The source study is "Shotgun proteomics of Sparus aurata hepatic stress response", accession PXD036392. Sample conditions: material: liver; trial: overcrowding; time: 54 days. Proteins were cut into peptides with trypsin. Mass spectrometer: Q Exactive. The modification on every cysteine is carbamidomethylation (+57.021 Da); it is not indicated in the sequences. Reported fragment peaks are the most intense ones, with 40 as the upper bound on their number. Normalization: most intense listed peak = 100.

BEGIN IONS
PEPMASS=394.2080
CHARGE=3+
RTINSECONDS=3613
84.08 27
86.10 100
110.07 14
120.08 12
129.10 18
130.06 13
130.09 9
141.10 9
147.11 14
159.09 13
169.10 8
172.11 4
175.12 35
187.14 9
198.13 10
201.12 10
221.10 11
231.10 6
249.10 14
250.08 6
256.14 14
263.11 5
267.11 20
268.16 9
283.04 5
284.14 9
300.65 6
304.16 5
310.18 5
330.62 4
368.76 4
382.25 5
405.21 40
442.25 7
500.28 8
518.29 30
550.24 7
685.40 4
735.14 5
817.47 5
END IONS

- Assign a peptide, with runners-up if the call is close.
  1) EHPWLLTER - near certain, 99%

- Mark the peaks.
  immonium L/I (86.10); y3 (405.21); y1 (175.12); y4 (518.29); b2 (267.11); b2-H2O (249.10); immonium H (110.07); internal PW-CO (256.14); immonium W (159.09); internal PW (284.14); y4-H2O (500.28); b4 (550.24); internal TE (231.10); y2 (304.16)

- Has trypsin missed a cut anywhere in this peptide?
  There are none.

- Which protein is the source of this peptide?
  ATP-citrate synthase (ACLY, A0A671Y249), residues 46 to 54.

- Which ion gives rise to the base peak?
  The identity of the m/z 86.10 peak is immonium L/I: the immonium ion of leucine or isoleucine.

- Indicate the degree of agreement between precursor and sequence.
  The expected m/z is 394.2085, making the error -1.3 ppm.